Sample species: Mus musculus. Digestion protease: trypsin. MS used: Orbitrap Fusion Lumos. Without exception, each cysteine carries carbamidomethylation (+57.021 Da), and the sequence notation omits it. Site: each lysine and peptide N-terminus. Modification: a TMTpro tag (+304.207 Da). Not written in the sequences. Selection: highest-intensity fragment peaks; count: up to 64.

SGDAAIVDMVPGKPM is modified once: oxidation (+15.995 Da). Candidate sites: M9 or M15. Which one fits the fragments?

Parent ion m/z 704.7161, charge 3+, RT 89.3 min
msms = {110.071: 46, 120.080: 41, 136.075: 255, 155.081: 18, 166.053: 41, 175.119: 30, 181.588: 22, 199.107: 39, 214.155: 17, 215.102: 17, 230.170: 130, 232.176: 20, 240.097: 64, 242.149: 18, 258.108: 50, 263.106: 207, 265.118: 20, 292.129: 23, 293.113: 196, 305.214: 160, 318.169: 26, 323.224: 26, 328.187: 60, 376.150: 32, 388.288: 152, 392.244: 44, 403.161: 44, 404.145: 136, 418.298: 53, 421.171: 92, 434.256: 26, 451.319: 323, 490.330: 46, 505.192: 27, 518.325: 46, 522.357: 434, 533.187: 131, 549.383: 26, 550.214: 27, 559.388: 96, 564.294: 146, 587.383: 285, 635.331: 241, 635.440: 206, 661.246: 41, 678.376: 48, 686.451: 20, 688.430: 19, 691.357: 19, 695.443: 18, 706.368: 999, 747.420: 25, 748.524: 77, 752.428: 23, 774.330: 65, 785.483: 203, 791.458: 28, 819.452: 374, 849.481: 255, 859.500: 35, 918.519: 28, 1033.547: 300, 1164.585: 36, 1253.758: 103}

The answer is M15, corresponding to SGDAAIVDMVPGKPM(ox). M15 accounts for y1 at 166.053, y2 at 263.106 and y5 at 849.481, which M9 cannot do.

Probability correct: 95%
Peak labels: b5 at 706.368; b6 at 819.452; b8 at 1033.547; internal-PGK at 587.383; y5 at 849.481; b4 at 635.331; y2 at 263.106; y5-CH4SO at 785.483; intact tag at 305.214; b3 at 564.294; internal-IVD at 328.187; internal-DAA at 258.108; y3-NH3 at 678.376; b1 at 392.244; y1 at 166.053; y2-CH4SO at 199.107; b9 at 1164.585; b7 at 918.519; a6 at 791.458; y4 at 752.428; internal-VPGK at 686.451; y4-CH4SO at 688.430